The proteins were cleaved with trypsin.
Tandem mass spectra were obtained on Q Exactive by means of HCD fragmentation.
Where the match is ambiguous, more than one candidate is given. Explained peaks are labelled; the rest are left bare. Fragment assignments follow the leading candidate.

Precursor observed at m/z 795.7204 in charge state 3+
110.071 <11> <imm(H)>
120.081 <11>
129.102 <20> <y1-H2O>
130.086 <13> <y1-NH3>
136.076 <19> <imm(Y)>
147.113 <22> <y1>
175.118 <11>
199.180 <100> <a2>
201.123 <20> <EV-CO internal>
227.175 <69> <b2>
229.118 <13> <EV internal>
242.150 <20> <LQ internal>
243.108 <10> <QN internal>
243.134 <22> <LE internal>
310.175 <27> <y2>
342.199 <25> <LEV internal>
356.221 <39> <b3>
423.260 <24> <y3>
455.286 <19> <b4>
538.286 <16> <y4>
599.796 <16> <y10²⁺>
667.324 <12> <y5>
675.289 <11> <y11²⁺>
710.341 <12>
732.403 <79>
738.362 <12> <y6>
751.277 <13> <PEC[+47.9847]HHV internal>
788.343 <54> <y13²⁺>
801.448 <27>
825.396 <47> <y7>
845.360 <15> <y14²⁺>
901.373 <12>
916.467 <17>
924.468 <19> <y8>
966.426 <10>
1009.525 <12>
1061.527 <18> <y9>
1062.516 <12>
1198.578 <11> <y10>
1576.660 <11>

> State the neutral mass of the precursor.
The m/z less the proton mass (1.00728), all multiplied by 3, is 2384.139 Da.

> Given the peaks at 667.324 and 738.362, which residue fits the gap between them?
Delta = 71.038; match: alanine (A) (residue mass 71.037).

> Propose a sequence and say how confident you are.
ILEVLQNPEC[+47.9847]HHVSAEDLYK (probable)

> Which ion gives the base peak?
The peak at m/z 199.180 is a2: the first 2 residues (IL), charge 1+, minus CO.